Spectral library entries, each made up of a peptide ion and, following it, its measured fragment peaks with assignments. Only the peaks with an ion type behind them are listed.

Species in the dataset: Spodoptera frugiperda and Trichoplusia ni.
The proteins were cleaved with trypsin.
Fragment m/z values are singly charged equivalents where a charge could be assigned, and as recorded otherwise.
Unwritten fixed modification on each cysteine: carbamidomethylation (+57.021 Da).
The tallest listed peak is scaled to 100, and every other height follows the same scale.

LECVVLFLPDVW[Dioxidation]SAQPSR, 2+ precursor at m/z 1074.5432
120.081=5 imm(F) / 133.043=10 imm(C(cam)) / 175.119=7 y1 / 183.149=1 internal-LP-CO / 185.165=2 internal-VL-CO / 199.144=1 internal-VV / 211.144=2 internal-LP / 213.160=5 internal-VL / 215.139=4 a2 / 232.111=7 internal-CV-CO
233.164=1 internal-LF-CO / 243.134=9 b2 / 260.106=10 internal-CV / 261.160=4 internal-LF / 262.085=4 internal-EC-CO / 272.070=4 internal-EC-H2O / 290.082=4 internal-EC / 312.155=13 internal-PDV / 312.228=1 internal-VVL / 342.176=2 y3-NH3
359.205=7 y3 / 371.137=6 internal-ECV-H2O / 375.169=2 a3 / 389.149=6 internal-ECV / 403.165=22 b3 / 472.256=4 internal-CVVL / 473.313=1 internal-VLFL / 474.238=3 a4 / 487.265=4 y4 / 488.216=4 internal-ECVV
502.232=9 b4 / 558.296=2 y5 / 573.303=4 a5 / 601.301=6 b5 / 645.330=2 y6 / 714.391=3 b6 / 846.375=18 y7-NH3 / 861.444=1 b7 / 863.397=2 y7 / 962.468=26 y8
1156.534=3 y10-H2O / 1174.548=100 y10 / 1287.631=37 y11 / 1434.698=45 y12 / 1547.782=34 y13 / 1646.854=16 y14
Posterior probability: 90%

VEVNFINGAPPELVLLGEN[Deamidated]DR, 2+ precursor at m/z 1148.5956
120.081=8 imm(F) / 169.097=2 internal-AP / 175.119=17 y1 / 201.123=6 a2 / 211.107=1 b2-H2O / 214.119=8 internal-VN / 227.102=2 internal-PE / 228.134=2 internal-IN / 229.118=18 b2 / 234.123=6 internal-NF-CO
243.109=3 internal-NGA / 262.119=11 internal-NF / 273.119=1 y2-NH3 / 285.156=1 internal-ING / 290.146=59 y2 / 324.157=4 internal-PPE / 325.151=5 internal-EVN-H2O / 328.187=5 b3 / 343.159=7 internal-EVN / 361.187=10 internal-VNF
375.203=8 internal-NFI / 387.161=3 y3-H2O / 388.150=1 y3-NH3 / 405.173=11 y3 / 437.238=6 internal-PPEL / 439.253=1 internal-PELV / 442.225=4 b4 / 474.272=3 internal-VNFI / 490.231=11 internal-EVNF / 536.309=9 internal-PPELV
572.276=3 b5-NH3 / 589.298=8 b5 / 591.236=12 y5 / 649.392=6 internal-PPELVL / 702.380=1 b6 / 704.325=4 y6 / 816.421=1 b7 / 817.405=11 y7 / 916.475=2 y8 / 1029.558=7 y9
1121.570=5 b11-NH3 / 1158.605=1 y10 / 1255.665=5 y11 / 1334.698=7 y12-H2O / 1352.707=100 y12 / 1423.745=4 y13 / 1480.769=18 y14 / 1577.781=5 y15-NH3 / 1594.807=27 y15 / 1707.896=11 y16
Posterior probability: 99%